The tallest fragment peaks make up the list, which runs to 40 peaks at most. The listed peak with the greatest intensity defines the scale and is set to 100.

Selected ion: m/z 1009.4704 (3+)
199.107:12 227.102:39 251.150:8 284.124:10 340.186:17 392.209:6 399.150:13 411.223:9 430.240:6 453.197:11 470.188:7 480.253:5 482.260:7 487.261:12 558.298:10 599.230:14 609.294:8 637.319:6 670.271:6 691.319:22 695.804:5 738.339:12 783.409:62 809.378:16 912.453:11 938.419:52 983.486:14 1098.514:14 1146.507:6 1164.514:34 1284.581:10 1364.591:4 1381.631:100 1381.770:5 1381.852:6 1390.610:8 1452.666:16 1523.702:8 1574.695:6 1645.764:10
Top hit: IHSAAEEAEPEPELAAPGEDAEPQAGPSAR - high
Molecular formula: C127H196N36O50; Calculated mass: 3025.3901 Da; Precursor error: -0.2 ppm; Explained intensity: 96%; Bonds covered: 19 of 29; Protein match: Capping protein, Arp2/3 and myosin-I linker protein 2 (CARMIL2, Q6F5E8); Protein positions: 960-989; Order not fixed by the main ion series: I1-H2, S3-A5, P10-E11, P12-E13, G18-E19, P23-Q24, P27-R30
Interpreted peaks:
m/z 199.107: int EP-CO
m/z 227.102: int EP
m/z 251.150: b(2)
m/z 284.124: int PGE
m/z 340.186: int PEL
m/z 392.209: y(8)^2
m/z 399.150: int PGED
m/z 411.223: int PELA
m/z 430.240: y(4)
m/z 453.197: int EPEP
m/z 470.188: int PGEDA
m/z 480.253: b(5)
m/z 482.260: int PELAA
m/z 487.261: y(5)
m/z 558.298: y(6)
m/z 599.230: int PGEDAE
m/z 609.294: b(6)
m/z 637.319: int PEPELA
m/z 691.319: y(14)^2
m/z 695.804: b(13)^2
m/z 738.339: b(7)
m/z 783.409: y(8)
m/z 809.378: b(8)
m/z 912.453: y(9)
m/z 938.419: b(9)
m/z 983.486: y(10)
m/z 1098.514: y(11)
m/z 1146.507: b(11)-H2O
m/z 1164.514: b(11)
m/z 1284.581: y(13)
m/z 1381.631: y(14)
m/z 1390.610: b(13)
m/z 1452.666: y(15)
m/z 1523.702: y(16)
m/z 1645.764: b(16)

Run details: The sample is from Homo sapiens. Sample details: clinical group: histologically normal; time: adult; material: B cells; extract: basic reversed-phase peptide fractionation; method: basic reversed-phase fractionation, LTQ Orbitrap Elite; fraction: 14. How were the ions fragmented? By HCD.